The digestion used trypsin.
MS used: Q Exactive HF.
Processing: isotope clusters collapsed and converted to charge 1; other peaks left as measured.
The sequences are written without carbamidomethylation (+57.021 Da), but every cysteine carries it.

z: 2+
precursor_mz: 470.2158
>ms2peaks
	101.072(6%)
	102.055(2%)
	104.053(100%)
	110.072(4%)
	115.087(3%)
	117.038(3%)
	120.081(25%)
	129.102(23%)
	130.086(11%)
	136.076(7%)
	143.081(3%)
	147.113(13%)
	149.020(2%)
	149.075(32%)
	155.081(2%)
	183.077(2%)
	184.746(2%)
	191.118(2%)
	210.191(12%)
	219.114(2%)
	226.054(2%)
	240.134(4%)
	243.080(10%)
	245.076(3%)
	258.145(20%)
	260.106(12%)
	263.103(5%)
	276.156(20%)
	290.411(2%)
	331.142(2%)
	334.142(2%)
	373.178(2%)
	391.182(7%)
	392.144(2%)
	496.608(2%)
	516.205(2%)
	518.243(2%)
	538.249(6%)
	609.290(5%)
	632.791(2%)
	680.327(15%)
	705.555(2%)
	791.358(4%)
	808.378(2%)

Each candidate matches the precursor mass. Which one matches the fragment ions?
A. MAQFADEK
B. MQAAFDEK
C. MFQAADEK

B fits best.

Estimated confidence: high
Matched peaks:
mz,ion
147.113,y1
276.156,y2
391.182,y3
538.249,y4
609.290,y5
680.327,y6
808.378,y7
260.106,b2
331.142,b3
129.102,y1-H2O
130.086,y1-NH3
258.145,y2-H2O
373.178,y3-H2O
791.358,y7-NH3
243.080,b2-NH3
115.087,AA-CO internal
143.081,AA internal
191.118,AF-CO internal
219.114,AF internal
245.076,DE internal
263.103,FD internal
334.142,AFD internal
392.144,FDE internal
101.072,imm(Q)
102.055,imm(E)
104.053,imm(M)
120.081,imm(F)